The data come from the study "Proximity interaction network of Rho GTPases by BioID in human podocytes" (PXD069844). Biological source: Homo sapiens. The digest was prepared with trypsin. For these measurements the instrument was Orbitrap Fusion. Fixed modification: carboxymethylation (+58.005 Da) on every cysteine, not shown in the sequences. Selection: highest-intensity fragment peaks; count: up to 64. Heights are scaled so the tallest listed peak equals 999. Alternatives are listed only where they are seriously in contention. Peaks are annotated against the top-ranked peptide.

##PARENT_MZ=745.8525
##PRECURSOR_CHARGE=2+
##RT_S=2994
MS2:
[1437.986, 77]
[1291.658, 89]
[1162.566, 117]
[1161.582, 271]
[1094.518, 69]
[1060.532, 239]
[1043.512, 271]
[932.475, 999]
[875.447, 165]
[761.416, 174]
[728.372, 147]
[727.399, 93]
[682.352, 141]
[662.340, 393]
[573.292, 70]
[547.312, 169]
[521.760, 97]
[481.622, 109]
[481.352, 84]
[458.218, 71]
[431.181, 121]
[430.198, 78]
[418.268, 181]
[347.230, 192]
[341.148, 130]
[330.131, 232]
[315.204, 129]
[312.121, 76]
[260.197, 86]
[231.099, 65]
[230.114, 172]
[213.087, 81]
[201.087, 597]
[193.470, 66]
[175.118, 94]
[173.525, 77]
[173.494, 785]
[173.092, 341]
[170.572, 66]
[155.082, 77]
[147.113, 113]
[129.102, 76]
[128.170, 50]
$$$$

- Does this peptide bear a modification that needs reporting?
  No, none to report.

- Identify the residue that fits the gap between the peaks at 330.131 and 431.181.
  Peak-to-peak difference 101.050; matches threonine (T), residue mass 101.048.

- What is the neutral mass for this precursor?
  1489.690 Da, calculated as (m/z − 1.00728) × 2.

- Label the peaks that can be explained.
  147.113 [y1 +K]; 260.197 [y2 +L]; 347.230 [y3 +S]; 418.268 [y4 +A]; 547.312 [y5 +E]; 662.340 [y6 +D]; 761.416 [y7 +V]; 875.447 [y8 +N]; 932.475 [y9 +G]; 1060.532 [y10 +Q]; 1161.582 [y11 +T]; 201.087 [b2 +AE]; 330.131 [b3 +E]; 431.181 [b4 +T]; 129.102 [y1-H2O]; 1043.512 [y10-NH3]; 521.760 [y10-H2O 2+]; 312.121 [b3-H2O]; 173.092 [a2]; 213.087 [internal ET-H2O]; 230.114 [internal TQ]; 231.099 [internal ET]

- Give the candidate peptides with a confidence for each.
  - AEETQGNVDEASLK, 99%

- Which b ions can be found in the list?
  b2, b3 and b4.

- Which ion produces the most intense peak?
  Ion: y9. m/z: 932.475. Corresponds to the last 9 residues (GNVDEASLK), charge 1+.

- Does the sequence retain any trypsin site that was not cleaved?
  No missed cleavages.

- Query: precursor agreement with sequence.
  The theoretical m/z is 745.8521, which gives an error of +0.5 ppm.